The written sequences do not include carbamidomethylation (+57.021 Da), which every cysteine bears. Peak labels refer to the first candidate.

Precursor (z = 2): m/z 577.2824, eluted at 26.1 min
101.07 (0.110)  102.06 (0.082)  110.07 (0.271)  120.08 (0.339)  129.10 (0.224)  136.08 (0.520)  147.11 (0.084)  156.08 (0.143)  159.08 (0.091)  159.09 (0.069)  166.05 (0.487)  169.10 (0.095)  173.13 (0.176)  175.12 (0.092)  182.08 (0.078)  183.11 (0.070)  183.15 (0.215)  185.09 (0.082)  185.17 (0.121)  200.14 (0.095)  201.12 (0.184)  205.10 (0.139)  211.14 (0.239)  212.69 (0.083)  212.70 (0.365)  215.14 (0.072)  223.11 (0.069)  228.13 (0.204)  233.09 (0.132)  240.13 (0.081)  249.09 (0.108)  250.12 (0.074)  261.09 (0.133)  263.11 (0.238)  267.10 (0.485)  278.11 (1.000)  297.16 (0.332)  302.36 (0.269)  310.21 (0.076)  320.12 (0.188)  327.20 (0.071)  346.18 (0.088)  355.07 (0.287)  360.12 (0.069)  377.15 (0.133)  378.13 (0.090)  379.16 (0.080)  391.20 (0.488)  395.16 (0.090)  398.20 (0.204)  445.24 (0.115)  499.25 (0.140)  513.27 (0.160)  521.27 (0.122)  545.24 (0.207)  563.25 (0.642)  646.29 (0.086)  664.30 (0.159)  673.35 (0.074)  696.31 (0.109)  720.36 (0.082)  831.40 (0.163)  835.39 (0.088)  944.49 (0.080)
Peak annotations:
y1 +M(ox): 166.05
y2 +T: 267.10
y3 +Q: 395.16
y5 +PA: 563.25
y6 +T: 664.30
b2 +YN: 278.11
b3 +L: 391.20
y1-CH4SO: 102.06
y2-H2O: 249.09
y3-H2O: 377.15
y3-NH3: 378.13
y5-CH4SO: 499.25
y5-H2O: 545.24
y6-H2O: 646.29
b2-NH3: 261.09
a2: 250.12
int(PA): 169.10
int(VT-CO): 173.13
int(VT-H2O): 183.11
int(NL-CO): 200.14
int(VT): 201.12
int(NL): 228.13
int(PAQ): 297.16
int(NLV): 327.20
int(TPAQ): 398.20
imm(Q): 101.07
imm(Y): 136.08
Sequence: YNLVTPAQTM(ox)
Match confidence: 0.99
Modifications: oxidation on M10 | Explained intensity: 55% | Bond coverage: 7 of 9 | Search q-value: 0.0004 | Protein: D-alanyl-D-alanine carboxypeptidase (dacB, A0A128MI71) | Position in protein: 363-372 | Observed mass: 1152.550 Da | Peptide ends: one end was not made by the enzyme

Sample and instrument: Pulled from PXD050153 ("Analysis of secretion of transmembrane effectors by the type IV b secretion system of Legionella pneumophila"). Organism(s): Legionella pneumophila. Protease for the digest: trypsin. The spectra come from Q Exactive, and fragmentation was by HCD.